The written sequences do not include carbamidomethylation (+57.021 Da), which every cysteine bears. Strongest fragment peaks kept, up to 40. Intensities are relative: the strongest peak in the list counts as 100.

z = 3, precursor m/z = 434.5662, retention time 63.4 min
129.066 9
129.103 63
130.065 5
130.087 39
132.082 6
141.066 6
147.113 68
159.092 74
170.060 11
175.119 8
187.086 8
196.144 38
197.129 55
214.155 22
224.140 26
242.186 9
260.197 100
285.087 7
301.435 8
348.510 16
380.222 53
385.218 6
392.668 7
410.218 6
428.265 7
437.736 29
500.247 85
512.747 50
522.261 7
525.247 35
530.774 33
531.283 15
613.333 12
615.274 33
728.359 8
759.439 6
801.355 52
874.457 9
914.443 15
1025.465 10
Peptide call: QLWDLRDDLK
Estimated confidence: 0.99
Modifications: none
Theoretical neutral mass: 1300.6776 Da
Error: -0.6 ppm
Share of listed intensity explained: 69%
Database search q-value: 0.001
Taxon: Danio rerio
Observed mass: 1300.677 Da
Fragment ions: {"y1-H2O": 129.103, "y1-NH3": 130.087, "y1": 147.113, "immonium W": 159.092, "a2": 214.155, "b2-H2O": 224.140, "y2-H2O": 242.186, "y2": 260.197, "y6 2+": 380.222, "int DLR": 385.218, "b3-H2O": 410.218, "y7 2+": 437.736, "int DLRD": 500.247, "b8-H2O 2+": 512.747, "y8-NH3 2+": 522.261, "b4-H2O": 525.247, "y8 2+": 530.774, "y6": 759.439, "y7": 874.457, "b8-NH3": 1025.465}

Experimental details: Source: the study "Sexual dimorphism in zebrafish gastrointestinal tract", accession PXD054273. organism=Danio rerio. The digest was prepared with trypsin. Fragmentation by HCD; spectra measured on Q Exactive HF.